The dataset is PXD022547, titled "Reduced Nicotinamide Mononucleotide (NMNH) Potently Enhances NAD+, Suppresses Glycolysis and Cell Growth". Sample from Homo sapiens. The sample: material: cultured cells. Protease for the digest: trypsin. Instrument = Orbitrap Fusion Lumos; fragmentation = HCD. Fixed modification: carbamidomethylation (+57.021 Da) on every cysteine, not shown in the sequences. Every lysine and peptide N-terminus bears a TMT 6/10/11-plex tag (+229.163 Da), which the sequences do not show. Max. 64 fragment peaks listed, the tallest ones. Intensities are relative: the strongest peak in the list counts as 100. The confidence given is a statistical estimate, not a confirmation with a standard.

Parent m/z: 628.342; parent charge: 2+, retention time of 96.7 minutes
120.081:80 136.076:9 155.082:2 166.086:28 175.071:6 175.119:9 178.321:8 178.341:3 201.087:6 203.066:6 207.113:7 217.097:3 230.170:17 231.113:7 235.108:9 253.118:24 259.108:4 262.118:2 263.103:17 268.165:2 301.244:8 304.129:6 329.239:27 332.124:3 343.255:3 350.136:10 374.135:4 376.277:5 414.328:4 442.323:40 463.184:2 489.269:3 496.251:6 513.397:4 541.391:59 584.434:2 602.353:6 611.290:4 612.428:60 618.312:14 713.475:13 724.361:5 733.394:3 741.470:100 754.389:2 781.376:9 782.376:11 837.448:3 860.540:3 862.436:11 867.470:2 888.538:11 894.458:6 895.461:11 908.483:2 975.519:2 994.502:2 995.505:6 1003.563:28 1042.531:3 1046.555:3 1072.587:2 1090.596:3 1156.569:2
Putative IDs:
- VIVAEFDSF 0.99
Chemical formula: C57[13C]4H91N10[15N]O17
Theoretical neutral mass: 1254.6699 Da
Matched intensity: 75%
Cleavages seen: 8 of 8
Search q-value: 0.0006
Protein: DNA repair nuclease/redox regulator APEX1 (APEX1, P27695)
Location: 157-165
Measured neutral mass: 1254.669 Da
Specificity: one end was not made by the enzyme
Peak assignments: 120.08: imm(F); 166.09: y1; 175.07: int DS-CO; 201.09: int AE; 203.07: int DS; 230.17: intact tag; 235.11: y2-H2O; 253.12: y2; 263.10: int FD; 301.24: a1; 329.24: b1; 350.14: y3-H2O; 414.33: a2; 442.32: b2; 463.18: int AEFD; 513.40: a3; 541.39: b3; 584.43: a4; 612.43: b4; 713.48: a5; 741.47: b5; 860.54: a6; 888.54: b6; 1003.56: b7; 1072.59: b8-H2O; 1090.60: b8